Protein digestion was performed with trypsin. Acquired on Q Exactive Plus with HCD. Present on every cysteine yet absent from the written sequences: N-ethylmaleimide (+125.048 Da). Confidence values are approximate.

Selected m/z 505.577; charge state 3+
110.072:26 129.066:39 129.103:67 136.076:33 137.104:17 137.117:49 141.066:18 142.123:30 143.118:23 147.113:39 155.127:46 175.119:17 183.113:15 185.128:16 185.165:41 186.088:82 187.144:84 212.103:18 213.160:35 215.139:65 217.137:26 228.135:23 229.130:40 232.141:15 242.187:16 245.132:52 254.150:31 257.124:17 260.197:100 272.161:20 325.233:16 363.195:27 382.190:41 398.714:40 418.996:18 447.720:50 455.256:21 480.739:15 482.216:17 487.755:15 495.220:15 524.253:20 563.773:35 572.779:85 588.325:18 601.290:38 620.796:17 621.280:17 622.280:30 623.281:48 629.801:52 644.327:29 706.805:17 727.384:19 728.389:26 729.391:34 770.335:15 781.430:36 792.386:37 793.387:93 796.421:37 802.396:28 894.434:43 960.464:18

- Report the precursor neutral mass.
  A neutral mass of 1513.709 Da follows from (m/z − 1.00728) × 3.

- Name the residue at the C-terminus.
  That is arginine (R).

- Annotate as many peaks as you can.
  175.119 y1 +R | 644.327 y6 | 802.396 y8 +GT | 960.464 y10 +GT | 480.739 y10++ | 524.253 y11++ +S | 572.779 y12++ +P | 601.290 y13++ +G | 629.801 y14++ +G | 129.066 b2 +AG | 186.088 b3 +G | 257.124 b4 +A | 563.773 y12-H2O++ | 620.796 y14-H2O++ | 229.130 a4 | 212.103 internal GGP | 110.072 imm(H)

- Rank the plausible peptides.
  AGGAGGPSGTGTGGAHFR (near certain, 99%)

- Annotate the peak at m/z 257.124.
  Assignment for m/z 257.124: b4, i.e. the first 4 residues (AGGA), charge 1+.